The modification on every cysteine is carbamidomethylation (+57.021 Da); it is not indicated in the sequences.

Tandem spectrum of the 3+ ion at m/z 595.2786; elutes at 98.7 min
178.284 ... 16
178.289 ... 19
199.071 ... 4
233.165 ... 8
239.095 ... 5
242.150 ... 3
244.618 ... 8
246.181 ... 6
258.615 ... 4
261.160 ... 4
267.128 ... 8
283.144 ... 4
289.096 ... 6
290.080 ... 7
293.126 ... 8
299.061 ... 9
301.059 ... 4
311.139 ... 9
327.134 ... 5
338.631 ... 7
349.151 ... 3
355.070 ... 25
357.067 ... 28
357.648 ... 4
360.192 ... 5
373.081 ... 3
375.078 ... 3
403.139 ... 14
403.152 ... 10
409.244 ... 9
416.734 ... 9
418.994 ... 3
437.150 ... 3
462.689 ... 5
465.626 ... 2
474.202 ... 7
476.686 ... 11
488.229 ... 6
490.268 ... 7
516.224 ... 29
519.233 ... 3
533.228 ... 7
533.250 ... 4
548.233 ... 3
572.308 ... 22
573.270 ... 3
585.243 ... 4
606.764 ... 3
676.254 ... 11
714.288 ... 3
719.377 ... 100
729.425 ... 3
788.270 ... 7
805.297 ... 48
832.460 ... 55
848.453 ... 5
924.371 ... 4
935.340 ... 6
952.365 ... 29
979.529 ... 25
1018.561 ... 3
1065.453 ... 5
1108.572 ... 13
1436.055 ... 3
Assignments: {"y2 +VK": 246.181, "y3 +Y": 409.244, "y4 +Y": 572.308, "y5 +F": 719.377, "y5^2": 360.192, "y6 +I": 832.460, "y6^2": 416.734, "y7 +F": 979.529, "y7^2": 490.268, "y8 +E": 1108.572, "b2 +CQ": 289.096, "b3 +N": 403.139, "b4 +I": 516.224, "b5 +C": 676.254, "b6 +E": 805.297, "b7 +F": 952.365, "b8 +I": 1065.453, "b6-NH3": 788.270, "b7-NH3": 935.340, "a4": 488.229, "a7": 924.371, "int FI-CO": 233.165, "int FI": 261.160, "int FY-CO": 283.144, "int CE": 290.080, "int FY": 311.139, "int YY": 327.134, "int CEF": 437.150, "int FYY": 474.202, "int FYYV": 573.270}
Potential peptides:
* CQNICEFIFYYVK 0.99
PTMs: only the fixed ones; Molecular formula: C83H118N18O22S2; Calculated mass: 1782.8110 Da; Error: +1.7 ppm; Source protein: Phosphate-specific transport system accessory protein PhoU (phoU, P0A9K7); Protein's organism: Escherichia coli; Neutral mass: 1782.814 Da; Residues whose order the peaks leave open: C1-Q2, V12-K13

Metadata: The sample under study is from Escherichia coli. Conditions of this sample: fraction: peptide SEC fraction 11. Digestion of the proteins employed trypsin. Acquired on Orbitrap Fusion Lumos.